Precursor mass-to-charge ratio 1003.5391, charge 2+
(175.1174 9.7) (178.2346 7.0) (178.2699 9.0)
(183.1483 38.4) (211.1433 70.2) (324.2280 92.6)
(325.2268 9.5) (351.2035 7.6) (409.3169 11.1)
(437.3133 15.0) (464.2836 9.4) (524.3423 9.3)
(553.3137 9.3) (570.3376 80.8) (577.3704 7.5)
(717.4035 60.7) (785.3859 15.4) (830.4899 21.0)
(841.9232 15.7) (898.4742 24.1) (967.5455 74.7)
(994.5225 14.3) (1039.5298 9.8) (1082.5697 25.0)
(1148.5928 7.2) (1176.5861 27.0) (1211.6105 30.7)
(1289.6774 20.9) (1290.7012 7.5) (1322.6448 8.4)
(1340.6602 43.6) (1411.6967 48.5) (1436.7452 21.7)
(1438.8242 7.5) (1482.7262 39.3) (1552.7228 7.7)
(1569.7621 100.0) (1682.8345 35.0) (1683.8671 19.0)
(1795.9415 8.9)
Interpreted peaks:
mz,ion
175.1174,y1 +R
570.3376,y5
717.4035,y6 +F
830.4899,y7 +I
967.5455,y8 +H
1082.5697,y9 +D
1211.6105,y10 +E
1340.6602,y11 +E
1411.6967,y12 +A
1482.7262,y13 +A
1569.7621,y14 +S
785.3859,y14++
1682.8345,y15 +I
841.9232,y15++
1795.9415,y16 +L
898.4742,y16++
211.1433,b2 +PI
324.2280,b3 +L
437.3133,b4 +I
524.3423,b5 +S
1039.5298,b10
1176.5861,b11 +H
1289.6774,b12 +I
1436.7452,b13 +F
553.3137,y5-NH3
1322.6448,y11-H2O
1552.7228,y14-NH3
577.3704,b6-H2O
183.1483,a2
409.3169,a4
1148.5928,a11
994.5225,precursor-H2O++
First choice: PILISAAEEDHIFPANLR (confidence 99%)
Modified residues: none
Chemical formula: C91H144N24O27
Calculated monoisotopic mass: 2005.0633 Da
Share of listed intensity explained: 93%
Bond coverage: 13 of 17
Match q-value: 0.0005
Measured neutral mass: 2005.064 Da
Order taken from the database: P1-I2, P14-L17

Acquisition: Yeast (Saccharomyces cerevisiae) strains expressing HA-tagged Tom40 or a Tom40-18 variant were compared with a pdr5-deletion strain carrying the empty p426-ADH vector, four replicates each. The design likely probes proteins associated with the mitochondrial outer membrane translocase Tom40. Conditions of this sample: organism: Saccharomyces cerevisiae. Protease used: trypsin. Fragment ions were generated by HCD.